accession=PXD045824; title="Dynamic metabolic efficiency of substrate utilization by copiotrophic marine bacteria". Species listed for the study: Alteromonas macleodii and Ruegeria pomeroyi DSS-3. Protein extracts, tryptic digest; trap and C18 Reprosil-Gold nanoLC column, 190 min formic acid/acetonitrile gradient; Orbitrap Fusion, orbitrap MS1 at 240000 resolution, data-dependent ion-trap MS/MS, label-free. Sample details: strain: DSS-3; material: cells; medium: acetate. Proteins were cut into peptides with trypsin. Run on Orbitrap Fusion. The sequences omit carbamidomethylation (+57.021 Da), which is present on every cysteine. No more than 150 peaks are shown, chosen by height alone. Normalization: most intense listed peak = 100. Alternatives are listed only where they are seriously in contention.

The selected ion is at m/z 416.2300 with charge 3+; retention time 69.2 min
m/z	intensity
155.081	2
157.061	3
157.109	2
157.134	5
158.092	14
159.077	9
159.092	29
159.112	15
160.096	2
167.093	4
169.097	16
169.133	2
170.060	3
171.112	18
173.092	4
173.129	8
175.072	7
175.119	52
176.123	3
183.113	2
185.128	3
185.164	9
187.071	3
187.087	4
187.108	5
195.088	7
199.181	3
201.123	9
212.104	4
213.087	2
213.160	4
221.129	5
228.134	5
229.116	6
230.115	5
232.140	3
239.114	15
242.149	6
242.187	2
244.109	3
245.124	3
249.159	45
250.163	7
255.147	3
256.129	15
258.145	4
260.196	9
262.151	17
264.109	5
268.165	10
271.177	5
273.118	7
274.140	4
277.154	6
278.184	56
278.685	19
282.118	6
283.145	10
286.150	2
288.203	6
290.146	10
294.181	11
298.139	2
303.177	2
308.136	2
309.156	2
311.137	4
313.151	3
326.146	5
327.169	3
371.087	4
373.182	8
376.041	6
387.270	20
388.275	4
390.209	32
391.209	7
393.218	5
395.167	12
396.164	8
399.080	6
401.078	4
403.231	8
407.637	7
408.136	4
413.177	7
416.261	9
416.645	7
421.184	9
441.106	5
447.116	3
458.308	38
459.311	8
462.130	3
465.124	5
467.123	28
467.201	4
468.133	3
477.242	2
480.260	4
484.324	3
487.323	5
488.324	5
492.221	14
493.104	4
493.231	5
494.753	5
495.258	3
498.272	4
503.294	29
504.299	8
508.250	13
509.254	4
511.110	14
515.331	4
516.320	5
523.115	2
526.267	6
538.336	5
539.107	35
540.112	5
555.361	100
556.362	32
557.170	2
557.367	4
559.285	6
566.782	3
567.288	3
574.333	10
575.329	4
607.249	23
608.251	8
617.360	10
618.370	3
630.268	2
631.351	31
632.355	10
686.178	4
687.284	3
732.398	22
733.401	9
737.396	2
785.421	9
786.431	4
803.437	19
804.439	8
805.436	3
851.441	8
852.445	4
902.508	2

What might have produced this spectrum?
GISSVATGALQSR
Confidence: very high, 99%

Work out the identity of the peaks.
157.109 y1-H2O; 158.092 y1-NH3; 171.112 b2; 175.119 y1; 176.123 y1 isotope; 212.104 internal ATG-H2O; 230.115 internal ATG; 242.149 internal GAL; 245.124 y2-NH3; 256.129 internal SSV-H2O; 258.145 b3; 262.151 y2; 274.140 internal SSV; 327.169 b4-H2O; 373.182 y3-NH3; 390.209 y3; 391.209 y3 isotope; 393.218 y8-H2O 2+; 503.294 y4; 504.299 y4 isotope; 574.333 y5; 631.351 y6; 632.355 y6 isotope; 732.398 y7; 733.401 y7 isotope; 785.421 y8-H2O; 786.431 y8-H2O isotope; 803.437 y8; 804.439 y8 isotope; 805.436 y8 2nd isotope; 902.508 y9
Likely co-fragmented peptide: THSSILDAMDR [z=3] - 239.114 b2; 290.146 y2; 326.146 b3; 413.177 b4; 421.184 y3; 492.221 y4; 607.249 y5